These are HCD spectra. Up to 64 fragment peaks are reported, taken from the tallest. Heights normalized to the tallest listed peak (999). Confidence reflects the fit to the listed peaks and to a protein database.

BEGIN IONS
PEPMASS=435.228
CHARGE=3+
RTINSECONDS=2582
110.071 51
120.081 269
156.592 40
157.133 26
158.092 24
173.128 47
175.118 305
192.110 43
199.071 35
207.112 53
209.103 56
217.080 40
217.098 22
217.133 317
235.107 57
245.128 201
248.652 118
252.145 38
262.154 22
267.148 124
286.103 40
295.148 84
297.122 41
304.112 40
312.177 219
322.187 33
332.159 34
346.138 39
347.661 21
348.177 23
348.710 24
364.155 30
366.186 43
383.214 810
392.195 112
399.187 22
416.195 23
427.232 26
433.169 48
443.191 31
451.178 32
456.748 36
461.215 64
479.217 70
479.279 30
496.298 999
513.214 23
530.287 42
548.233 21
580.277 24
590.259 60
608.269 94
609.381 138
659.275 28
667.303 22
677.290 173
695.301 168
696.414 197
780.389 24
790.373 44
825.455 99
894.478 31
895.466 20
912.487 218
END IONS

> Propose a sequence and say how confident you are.
PFFSESILAHR, probability 0.99

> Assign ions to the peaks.
| m/z | ion |
|---|---|
| 175.118 | y1 |
| 312.177 | y2 |
| 156.592 | y2++ |
| 383.214 | y3 |
| 192.110 | y3++ |
| 496.298 | y4 |
| 248.652 | y4++ |
| 609.381 | y5 |
| 696.414 | y6 |
| 348.710 | y6++ |
| 825.455 | y7 |
| 912.487 | y8 |
| 456.748 | y8++ |
| 245.128 | b2 |
| 392.195 | b3 |
| 608.269 | b5 |
| 695.301 | b6 |
| 158.092 | y1-NH3 |
| 295.148 | y2-NH3 |
| 366.186 | y3-NH3 |
| 894.478 | y8-H2O |
| 895.466 | y8-NH3 |
| 461.215 | b4-H2O |
| 590.259 | b5-H2O |
| 677.290 | b6-H2O |
| 790.373 | b7-H2O |
| 217.133 | a2 |
| 580.277 | a5 |
| 667.303 | a6 |
| 199.071 | internal SE-H2O |
| 207.112 | internal FS-CO |
| 209.103 | internal AH |
| 217.080 | internal SE |
| 217.098 | internal FS-H2O |
| 235.107 | internal FS |
| 286.103 | internal SES-H2O |
| 304.112 | internal SES |
| 322.187 | internal LAH |
| 451.178 | internal FSES |
| 110.071 | immonium H |
| 120.081 | immonium F |

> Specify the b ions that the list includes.
b2, b3, b5 and b6.

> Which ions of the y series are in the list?
y1, y2, y3, y4, y5, y6, y7 and y8.